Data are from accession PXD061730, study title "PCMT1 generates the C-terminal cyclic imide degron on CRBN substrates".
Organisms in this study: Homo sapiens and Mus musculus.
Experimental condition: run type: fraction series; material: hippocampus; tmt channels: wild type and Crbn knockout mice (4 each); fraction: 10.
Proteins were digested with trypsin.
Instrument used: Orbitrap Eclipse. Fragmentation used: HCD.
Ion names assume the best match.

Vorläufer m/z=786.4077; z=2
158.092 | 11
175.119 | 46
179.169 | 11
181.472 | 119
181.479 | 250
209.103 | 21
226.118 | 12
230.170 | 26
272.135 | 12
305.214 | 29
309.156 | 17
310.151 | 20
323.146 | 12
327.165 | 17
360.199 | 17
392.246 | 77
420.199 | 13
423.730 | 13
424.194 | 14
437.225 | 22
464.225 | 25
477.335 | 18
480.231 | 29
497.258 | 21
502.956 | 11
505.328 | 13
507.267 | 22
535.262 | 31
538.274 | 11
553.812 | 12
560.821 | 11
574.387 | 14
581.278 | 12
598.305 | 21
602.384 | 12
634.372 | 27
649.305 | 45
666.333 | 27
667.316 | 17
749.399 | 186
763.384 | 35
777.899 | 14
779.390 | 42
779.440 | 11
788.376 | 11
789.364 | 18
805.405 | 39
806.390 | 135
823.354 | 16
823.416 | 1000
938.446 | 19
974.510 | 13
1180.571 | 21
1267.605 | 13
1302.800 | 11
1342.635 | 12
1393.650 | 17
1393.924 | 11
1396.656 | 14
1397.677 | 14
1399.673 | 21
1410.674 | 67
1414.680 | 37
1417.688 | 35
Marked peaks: y1-NH3 158.092, y1 175.119, int HA 209.103, int PQ 226.118, y2-NH3 272.135, intact tag 305.214, int PQT-H2O 309.156, int THA 310.151, int HAN 323.146, int PQT 327.165, y3 360.199, b1 392.246, int THAN 424.194, int PQTH 464.225, a2 477.335, y4-NH3 480.231, y4 497.258, b2 505.328, int PQTHA 535.262, y5-NH3 581.278, y5 598.305, b3 634.372, int PQTHAN 649.305, b4 749.399, parent-NH3^2 777.899, y7-H2O 805.405, y7-NH3 806.390, y7 823.416, y8 938.446, b6 974.510, y10 1180.571
Assignment: [+304.2071]-SLEDPQTHANR
ID confidence: 99%
Chemical formula: C59[13C]7H107N19[15N]2O23
Calculated monoisotopic mass: 1570.8024 Da
Precursor neutral mass: 1570.801 Da
Residues whose order the peaks leave open: P5-Q6, A9-N10